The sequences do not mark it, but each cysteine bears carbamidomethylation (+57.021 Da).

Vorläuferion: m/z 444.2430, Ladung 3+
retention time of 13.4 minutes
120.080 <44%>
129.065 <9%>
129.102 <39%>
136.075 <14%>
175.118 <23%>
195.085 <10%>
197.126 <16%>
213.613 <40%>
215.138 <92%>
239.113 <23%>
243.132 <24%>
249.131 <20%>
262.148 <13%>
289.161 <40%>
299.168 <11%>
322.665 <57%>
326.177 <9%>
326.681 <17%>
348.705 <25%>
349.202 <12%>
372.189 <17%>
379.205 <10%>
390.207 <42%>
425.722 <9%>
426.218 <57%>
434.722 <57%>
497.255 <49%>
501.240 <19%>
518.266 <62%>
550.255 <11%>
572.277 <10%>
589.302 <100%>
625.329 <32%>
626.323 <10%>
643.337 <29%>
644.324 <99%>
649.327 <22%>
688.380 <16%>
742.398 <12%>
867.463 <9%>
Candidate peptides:
1) AKGDLGTVAQQSR (confidence 90%)
Modified residues: none
Calculated mass: 1329.7001 Da
Precursor error: +5.3 ppm
Protein match: DNA ligase 1 (lig-1, Q27474)
Protein positions: 106-118
Protein's organism: Caenorhabditis elegans
Labelled peaks: 175.118 [y1], 262.148 [y2], 390.207 [y3], 518.266 [y4], 589.302 [y5], 688.380 [y6], 372.189 [b4], 643.337 [b7], 742.398 [b8], 501.240 [y4-NH3], 572.277 [y5-NH3], 120.080 [b3-H2O++], 625.329 [b7-H2O], 626.323 [b7-NH3], 299.168 [internal VAQ]

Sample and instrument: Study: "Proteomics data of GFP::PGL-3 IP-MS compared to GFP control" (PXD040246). The sample material stems from Caenorhabditis elegans. Experimental condition: material: embryos; treatment: heat stress (26 °C); extract: GFP-Trap immunoprecipitation. The sample was digested using trypsin. MS/MS on Orbitrap Exploris 480, fragmentation by HCD.